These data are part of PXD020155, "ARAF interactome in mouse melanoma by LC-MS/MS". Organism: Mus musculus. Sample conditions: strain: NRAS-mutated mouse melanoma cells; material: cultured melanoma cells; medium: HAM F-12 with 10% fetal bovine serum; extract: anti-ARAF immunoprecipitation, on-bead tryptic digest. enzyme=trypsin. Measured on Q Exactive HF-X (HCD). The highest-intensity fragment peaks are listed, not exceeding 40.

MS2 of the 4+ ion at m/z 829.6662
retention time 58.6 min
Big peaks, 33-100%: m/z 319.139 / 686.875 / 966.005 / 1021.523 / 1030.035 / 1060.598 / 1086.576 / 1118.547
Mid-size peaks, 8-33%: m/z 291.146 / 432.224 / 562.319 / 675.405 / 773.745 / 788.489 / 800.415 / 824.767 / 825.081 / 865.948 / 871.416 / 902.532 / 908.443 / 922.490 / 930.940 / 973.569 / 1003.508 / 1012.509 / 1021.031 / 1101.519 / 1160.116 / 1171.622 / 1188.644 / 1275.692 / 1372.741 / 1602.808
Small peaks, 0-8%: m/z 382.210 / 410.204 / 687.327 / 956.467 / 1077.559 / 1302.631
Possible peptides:
#1 NGFIQSLKDDPSQSANVLGEAQKLNDSQAP[Oxidation]K [0.30]
Measured neutral mass: 3314.636 Da
Peaks accounted for: 291.146 a3+; 319.139 b3+; 432.224 b4+; 871.416 y8-NH3+; 1101.519 b10-NH3+; 1118.547 b10+; 1302.631 b12+